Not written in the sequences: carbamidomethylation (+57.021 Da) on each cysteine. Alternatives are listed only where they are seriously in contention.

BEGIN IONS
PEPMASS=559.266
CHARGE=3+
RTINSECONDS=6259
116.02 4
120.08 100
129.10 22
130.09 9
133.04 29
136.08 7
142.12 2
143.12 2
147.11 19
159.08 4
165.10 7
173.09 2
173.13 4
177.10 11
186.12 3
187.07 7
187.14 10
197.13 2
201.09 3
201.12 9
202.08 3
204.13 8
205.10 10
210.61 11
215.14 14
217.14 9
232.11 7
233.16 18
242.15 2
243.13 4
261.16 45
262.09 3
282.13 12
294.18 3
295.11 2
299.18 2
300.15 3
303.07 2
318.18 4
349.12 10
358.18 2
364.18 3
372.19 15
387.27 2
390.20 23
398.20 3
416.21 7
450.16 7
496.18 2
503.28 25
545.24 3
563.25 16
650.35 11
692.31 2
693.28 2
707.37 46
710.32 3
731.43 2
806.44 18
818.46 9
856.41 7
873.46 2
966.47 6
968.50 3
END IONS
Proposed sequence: ITNSM[+15.9949]FCVGFLEGGK
Confidence: likely
Not ruled out: ITSNM[+15.9949]FCVGFLEGGK [unlikely]
Measured neutral mass: 1674.776 Da
Identified fragments (first sequence): 120.08 immonium F, 129.10 y1-H2O, 130.09 y1-NH3, 133.04 immonium C(cam), 147.11 y1, 159.08 internal-EG-CO, 177.10 internal-GF-CO, 186.12 y2-H2O, 187.07 internal-EG, 187.14 a2, 197.13 b2-H2O, 202.08 internal-NS, 204.13 y2, 205.10 internal-GF, 215.14 b2, 243.13 internal-LE, 261.16 y3, 295.11 internal-M[+15.9949]F, 300.15 internal-LEG, 318.18 internal-GFL, 349.12 internal-NSM[+15.9949], 372.19 y4-H2O, 390.20 y4, 398.20 b4-H2O, 416.21 b4, 450.16 internal-TNSM[+15.9949], 496.18 internal-NSM[+15.9949]F, 503.28 y5, 545.24 b5-H2O, 563.25 b5, 650.35 y6, 692.31 b6-H2O, 707.37 y7, 710.32 b6, 806.44 y8, 966.47 y9

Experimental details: The sample: organism: human gut metagenome; material: feces; clinical group: idiopathic REM sleep behaviour disorder. Digestion enzyme: trypsin. Measured on Q Exactive HF.